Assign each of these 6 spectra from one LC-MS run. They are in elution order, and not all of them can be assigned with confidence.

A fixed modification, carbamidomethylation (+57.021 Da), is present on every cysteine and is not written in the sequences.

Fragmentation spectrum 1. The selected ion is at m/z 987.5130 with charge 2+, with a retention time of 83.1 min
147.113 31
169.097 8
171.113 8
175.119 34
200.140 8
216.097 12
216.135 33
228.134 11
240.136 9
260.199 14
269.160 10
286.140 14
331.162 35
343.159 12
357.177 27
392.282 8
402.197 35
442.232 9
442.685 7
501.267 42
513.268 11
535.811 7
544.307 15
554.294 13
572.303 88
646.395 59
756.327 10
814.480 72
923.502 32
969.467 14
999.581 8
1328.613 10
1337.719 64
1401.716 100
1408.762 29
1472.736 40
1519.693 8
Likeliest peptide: SKDAVAPASM[Oxidation]GQPAPAAFLK as its M+1 isotope, 98%
Annotated peaks: 147.113 y1; 169.097 internal-AP; 171.113 internal-AV; 216.135 b2; 240.136 internal-APA; 260.199 y2; 286.140 internal-DAV; 331.162 b3; 357.177 internal-DAVA; 402.197 b4; 501.267 b5; 544.307 a6; 554.294 b6-H2O; 572.303 b6; 646.395 y6; 814.480 y8; 999.581 y10; 1337.719 y14-CH4SO; 1401.716 y14; 1408.762 y15-CH4SO; 1472.736 y15

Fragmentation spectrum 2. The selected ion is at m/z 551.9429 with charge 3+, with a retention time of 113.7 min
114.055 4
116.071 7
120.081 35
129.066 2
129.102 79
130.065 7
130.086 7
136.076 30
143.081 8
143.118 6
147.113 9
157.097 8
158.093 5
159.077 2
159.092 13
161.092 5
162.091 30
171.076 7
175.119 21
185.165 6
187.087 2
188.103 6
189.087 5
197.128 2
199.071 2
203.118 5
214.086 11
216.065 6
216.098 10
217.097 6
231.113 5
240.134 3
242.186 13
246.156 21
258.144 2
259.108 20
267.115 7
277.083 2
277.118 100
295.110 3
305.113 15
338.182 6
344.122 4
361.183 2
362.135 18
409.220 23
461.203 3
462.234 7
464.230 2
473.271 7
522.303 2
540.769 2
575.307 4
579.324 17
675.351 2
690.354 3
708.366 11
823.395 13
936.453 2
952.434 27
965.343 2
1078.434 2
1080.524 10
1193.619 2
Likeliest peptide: [Delta:H(2)C(2)]-DYGVLKEDEGIAYR, 85%; something unlisted, 15%
Annotated peaks: 114.055 a1; 129.102 internal-GV-CO; 136.076 immonium Y; 157.097 internal-GV; 158.093 y1-NH3; 175.119 y1; 240.134 internal-KE-H2O; 242.186 internal-LK; 258.144 internal-KE; 277.118 a2; 305.113 b2; 338.182 y2; 344.122 b3-H2O; 362.135 b3; 409.220 y3; 461.203 b4; 522.303 y4; 540.769 y9^2+; 579.324 y5; 675.351 y12^2+; 690.354 y6-H2O; 708.366 y6; 823.395 y7; 952.434 y8; 1080.524 y9; 1193.619 y10

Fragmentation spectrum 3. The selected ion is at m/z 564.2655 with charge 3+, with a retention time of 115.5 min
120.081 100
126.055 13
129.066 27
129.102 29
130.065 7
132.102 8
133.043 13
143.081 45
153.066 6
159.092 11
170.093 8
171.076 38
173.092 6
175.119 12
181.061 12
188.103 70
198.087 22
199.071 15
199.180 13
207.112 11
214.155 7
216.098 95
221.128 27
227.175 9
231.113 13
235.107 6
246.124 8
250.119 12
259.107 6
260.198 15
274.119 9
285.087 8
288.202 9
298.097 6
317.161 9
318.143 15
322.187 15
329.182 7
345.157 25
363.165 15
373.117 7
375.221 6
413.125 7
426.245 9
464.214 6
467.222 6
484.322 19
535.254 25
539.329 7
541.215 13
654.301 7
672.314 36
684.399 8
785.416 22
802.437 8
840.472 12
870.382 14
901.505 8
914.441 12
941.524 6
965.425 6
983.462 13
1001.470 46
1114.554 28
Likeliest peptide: SWCPDCVTAEPIVR as its M+1 isotope, 40%; something unlisted, 60%
Annotated peaks: 133.043 immonium C(cam); 159.092 immonium W; 175.119 y1; 246.124 a2; 274.119 b2; 484.322 y4; 684.399 y6

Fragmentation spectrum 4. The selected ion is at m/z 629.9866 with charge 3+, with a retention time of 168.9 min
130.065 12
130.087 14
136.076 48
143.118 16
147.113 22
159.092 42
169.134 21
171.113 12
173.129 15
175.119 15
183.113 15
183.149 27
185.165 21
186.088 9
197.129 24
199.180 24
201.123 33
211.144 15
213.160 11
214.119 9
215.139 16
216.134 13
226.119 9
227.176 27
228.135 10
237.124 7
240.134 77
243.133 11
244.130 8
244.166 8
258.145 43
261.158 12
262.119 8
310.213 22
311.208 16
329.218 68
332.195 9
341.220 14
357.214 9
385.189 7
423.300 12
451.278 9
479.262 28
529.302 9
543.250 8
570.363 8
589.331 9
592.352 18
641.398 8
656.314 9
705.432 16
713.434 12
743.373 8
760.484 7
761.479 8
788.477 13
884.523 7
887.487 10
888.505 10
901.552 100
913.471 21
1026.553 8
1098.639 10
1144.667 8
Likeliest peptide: QDGYPLWLGLSIHDGSK as its M+2 isotope, 60%; something unlisted, 40%
Annotated peaks: 130.087 y1-NH3; 136.076 immonium Y; 147.113 y1; 159.092 immonium W; 216.134 y2-H2O; 543.250 y5; 743.373 y7; 913.471 y9; 1026.553 y10

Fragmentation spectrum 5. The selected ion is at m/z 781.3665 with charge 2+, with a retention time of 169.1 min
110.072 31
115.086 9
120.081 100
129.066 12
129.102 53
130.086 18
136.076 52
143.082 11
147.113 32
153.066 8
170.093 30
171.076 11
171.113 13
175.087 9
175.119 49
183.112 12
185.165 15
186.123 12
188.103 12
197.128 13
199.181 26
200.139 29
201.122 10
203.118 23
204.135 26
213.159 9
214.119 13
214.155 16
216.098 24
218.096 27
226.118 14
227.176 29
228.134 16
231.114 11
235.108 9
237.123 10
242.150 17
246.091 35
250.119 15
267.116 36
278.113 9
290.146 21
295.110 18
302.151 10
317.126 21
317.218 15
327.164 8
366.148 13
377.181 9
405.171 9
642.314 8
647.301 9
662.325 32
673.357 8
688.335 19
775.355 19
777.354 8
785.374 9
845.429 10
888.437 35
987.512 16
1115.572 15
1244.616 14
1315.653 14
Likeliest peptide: NMAEQVIQEIDDR as its M+1 isotope, 99%
Annotated peaks: 175.119 y1; 218.096 a2; 246.091 b2; 290.146 y2; 317.126 b3; 405.171 y3; 647.301 y5; 775.355 y6; 888.437 y7; 987.512 y8; 1115.572 y9; 1244.616 y10; 1315.653 y11

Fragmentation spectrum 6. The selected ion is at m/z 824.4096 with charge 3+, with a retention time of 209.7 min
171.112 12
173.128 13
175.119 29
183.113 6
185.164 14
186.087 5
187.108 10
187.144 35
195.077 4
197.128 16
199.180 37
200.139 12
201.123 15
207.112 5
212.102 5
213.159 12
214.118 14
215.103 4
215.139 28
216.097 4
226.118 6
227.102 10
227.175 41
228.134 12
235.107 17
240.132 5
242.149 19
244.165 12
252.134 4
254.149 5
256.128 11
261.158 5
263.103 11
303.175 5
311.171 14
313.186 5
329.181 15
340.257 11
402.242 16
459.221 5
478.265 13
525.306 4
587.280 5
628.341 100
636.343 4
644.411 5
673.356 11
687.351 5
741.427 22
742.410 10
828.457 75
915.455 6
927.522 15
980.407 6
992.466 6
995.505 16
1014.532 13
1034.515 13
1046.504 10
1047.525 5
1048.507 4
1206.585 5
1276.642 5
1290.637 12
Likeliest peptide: TLNPVFDQMFDFSVSLPEVQR as its M+2 isotope, 99%
Annotated peaks: 173.128 internal-SL-CO; 175.119 y1; 183.113 internal-SL-H2O; 187.108 internal-SV; 187.144 a2; 197.128 b2-H2O; 200.139 internal-LN-CO; 201.123 internal-SL; 207.112 internal-FS-CO; 212.102 internal-NP; 215.139 b2; 227.102 internal-PE; 228.134 internal-LN; 235.107 internal-FS; 263.103 internal-FD; 303.175 y2; 311.171 b3-H2O; 329.181 b3; 402.242 y3; 459.221 internal-PVFD; 525.306 b5; 587.280 internal-PVFDQ; 628.341 y5; 741.427 y6; 828.457 y7; 915.455 b8; 927.522 y8; 1046.504 b9; 1276.642 y11

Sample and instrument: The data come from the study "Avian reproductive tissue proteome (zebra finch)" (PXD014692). The sample originates from Taeniopygia guttata. Conditions of this sample: run type: fraction series; extract: RIPA buffer protein extract, SDS-PAGE in-gel tryptic digest. Digested with trypsin. Precursors were fragmented using HCD; instrument: Q Exactive.